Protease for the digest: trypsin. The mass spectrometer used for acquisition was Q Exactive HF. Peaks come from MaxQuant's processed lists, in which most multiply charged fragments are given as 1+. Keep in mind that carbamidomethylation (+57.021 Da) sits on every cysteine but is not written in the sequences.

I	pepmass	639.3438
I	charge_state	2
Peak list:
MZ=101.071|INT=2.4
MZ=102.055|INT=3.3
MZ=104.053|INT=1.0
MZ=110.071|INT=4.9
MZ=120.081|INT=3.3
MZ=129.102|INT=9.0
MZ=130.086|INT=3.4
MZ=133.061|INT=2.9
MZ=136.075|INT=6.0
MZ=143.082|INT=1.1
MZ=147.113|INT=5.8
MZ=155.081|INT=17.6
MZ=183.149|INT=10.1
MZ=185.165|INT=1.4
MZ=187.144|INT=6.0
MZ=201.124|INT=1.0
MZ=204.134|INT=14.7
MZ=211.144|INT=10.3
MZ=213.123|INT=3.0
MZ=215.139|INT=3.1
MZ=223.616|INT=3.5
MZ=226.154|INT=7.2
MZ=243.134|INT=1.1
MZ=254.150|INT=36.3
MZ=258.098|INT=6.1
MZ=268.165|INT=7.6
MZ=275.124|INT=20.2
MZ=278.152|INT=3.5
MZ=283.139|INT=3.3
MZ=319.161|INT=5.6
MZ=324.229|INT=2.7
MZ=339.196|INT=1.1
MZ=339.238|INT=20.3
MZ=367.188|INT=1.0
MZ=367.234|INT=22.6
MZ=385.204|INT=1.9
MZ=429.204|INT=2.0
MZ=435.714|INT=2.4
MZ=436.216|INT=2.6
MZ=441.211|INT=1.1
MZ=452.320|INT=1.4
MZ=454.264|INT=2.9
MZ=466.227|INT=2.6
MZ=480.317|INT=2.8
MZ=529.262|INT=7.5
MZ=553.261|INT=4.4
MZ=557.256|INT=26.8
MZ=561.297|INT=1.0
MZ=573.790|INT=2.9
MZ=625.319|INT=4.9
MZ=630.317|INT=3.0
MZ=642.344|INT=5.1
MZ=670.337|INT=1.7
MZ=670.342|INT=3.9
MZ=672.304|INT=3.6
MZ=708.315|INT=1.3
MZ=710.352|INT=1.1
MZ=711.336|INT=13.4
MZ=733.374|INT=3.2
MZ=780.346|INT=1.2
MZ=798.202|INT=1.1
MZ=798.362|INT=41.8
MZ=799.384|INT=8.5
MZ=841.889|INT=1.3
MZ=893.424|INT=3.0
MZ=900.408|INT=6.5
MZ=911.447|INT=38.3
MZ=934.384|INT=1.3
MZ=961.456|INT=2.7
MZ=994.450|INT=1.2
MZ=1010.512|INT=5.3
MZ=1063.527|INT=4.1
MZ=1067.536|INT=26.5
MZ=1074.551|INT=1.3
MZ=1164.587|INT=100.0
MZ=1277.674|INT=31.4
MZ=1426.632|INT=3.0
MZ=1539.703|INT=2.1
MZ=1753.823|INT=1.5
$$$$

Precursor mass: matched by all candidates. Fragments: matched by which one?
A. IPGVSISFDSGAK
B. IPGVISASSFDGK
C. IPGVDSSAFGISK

IPGVISASSFDGK, candidate B.

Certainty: good
Matched peaks:
147.113 y1
204.134 y2
319.161 y3
466.227 y4
553.261 y5
711.336 y7
798.362 y8
911.447 y9
1010.512 y10
1067.536 y11
1164.587 y12
211.144 b2
268.165 b3
367.234 b4
480.317 b5
1074.551 b11
129.102 y1-H2O
130.086 y1-NH3
780.346 y8-H2O
573.790 y12-H2O++
183.149 a2
339.238 a4
452.320 a5
1277.674 parent
155.081 internal PG
201.124 internal IS
254.150 internal PGV
454.264 internal PGVIS
120.081 imm(F)